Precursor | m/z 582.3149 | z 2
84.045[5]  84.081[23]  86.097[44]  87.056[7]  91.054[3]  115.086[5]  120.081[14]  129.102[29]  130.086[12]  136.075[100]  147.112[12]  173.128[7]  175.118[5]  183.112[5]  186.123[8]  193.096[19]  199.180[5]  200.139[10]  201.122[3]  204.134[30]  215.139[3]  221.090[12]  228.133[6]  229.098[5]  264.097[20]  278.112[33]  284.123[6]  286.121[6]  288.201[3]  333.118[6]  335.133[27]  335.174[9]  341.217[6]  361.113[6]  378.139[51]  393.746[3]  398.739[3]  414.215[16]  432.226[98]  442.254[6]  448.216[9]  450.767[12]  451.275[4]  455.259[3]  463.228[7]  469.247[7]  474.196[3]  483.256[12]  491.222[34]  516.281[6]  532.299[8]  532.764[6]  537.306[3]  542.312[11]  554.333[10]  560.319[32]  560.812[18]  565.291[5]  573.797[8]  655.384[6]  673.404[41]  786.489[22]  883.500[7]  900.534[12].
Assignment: (+43.01)-GYNLLKPMGK (0.99)
Mods: carbamylation on the N-terminus
Formula: C52H86N14O14S
Share of listed intensity explained: 76%
Backbone bonds with an ion: 9 of 9
From protein: Synaptic vesicle membrane protein VAT-1 homolog (VAT1, Q99536)
Species: Homo sapiens
Measured neutral mass: 1162.615 Da
Peaks accounted for:
| m/z | ion |
|---|---|
| 147.112 | y1 +K |
| 204.134 | y2 +G |
| 335.174 | y3 +M |
| 432.226 | y4 +P |
| 560.319 | y5 +K |
| 673.404 | y6 +L |
| 786.489 | y7 +L |
| 393.746 | y7(2+) |
| 900.534 | y8 +N |
| 450.767 | y8(2+) |
| 532.299 | y9(2+) +Y |
| 264.097 | b2 +(+43.01)-GY |
| 378.139 | b3 +N |
| 491.222 | b4 +L |
| 129.102 | y1-H2O |
| 130.086 | y1-NH3 |
| 186.123 | y2-H2O |
| 414.215 | y4-H2O |
| 883.500 | y8-NH3 |
| 442.254 | y8-NH3(2+) |
| 361.113 | b3-NH3 |
| 474.196 | b4-NH3 |
| 463.228 | a4 |
| 573.797 | p-NH3(2+) |
| 200.139 | internal NL-CO |
| 228.133 | internal NL |
| 229.098 | internal PM |
| 278.112 | internal YN |
| 286.121 | internal PMG |
| 341.217 | internal NLL |
| 84.081 | imm. K-NH3 |
| 86.097 | imm. L/I |
| 87.056 | imm. N |
| 136.075 | imm. Y |

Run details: The origin of the sample is Homo sapiens. The sample: material: glioblastoma cell line cells. The data were collected using HCD fragmentation.